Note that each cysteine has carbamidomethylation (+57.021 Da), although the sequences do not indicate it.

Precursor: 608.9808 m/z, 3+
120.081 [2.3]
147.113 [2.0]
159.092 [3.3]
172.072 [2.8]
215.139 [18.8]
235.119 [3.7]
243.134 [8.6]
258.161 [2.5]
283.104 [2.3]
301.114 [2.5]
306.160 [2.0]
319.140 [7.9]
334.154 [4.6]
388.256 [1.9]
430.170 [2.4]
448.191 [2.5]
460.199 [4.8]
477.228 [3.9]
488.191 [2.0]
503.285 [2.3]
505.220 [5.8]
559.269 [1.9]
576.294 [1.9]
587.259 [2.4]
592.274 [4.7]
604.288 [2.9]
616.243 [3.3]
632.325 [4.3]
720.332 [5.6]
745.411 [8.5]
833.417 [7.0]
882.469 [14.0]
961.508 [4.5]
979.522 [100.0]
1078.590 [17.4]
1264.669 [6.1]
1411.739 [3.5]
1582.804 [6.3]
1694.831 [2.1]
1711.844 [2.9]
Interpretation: LEGNFWVPHIEDQLK (almost certain)
Theoretical neutral mass: 1823.9206 Da; Mass error: -0.0 ppm; Intensity explained: 87%; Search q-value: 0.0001; Precursor neutral mass: 1823.921 Da
Ions assigned: 147.113 y1 +K | 388.256 y3 +QL | 503.285 y4 +D | 632.325 y5 +E | 745.411 y6 +I | 882.469 y7 +H | 979.522 y8 +P | 1078.590 y9 +V | 1264.669 y10 +W | 1411.739 y11 +F | 1582.804 y13 +GN | 1711.844 y14 +E | 243.134 b2 +LE | 961.508 y8-H2O | 1694.831 y14-NH3 | 215.139 a2 | 172.072 int. GN | 235.119 int. PH | 283.104 int. EGN-H2O | 301.114 int. EGN | 306.160 int. FW-CO | 319.140 int. GNF | 334.154 int. FW | 505.220 int. GNFW | 592.274 int. PHIED | 720.332 int. PHIEDQ | 120.081 F immonium | 159.092 W immonium

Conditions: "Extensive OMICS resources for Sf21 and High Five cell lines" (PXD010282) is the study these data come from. Species in the dataset: Spodoptera frugiperda and Trichoplusia ni. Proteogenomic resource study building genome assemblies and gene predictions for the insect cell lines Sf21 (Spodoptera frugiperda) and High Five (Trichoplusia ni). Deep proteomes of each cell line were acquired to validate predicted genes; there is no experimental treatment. Proteins were cut into peptides with trypsin. Where isotope peaks gave a fragment's charge, it was converted to its singly charged m/z.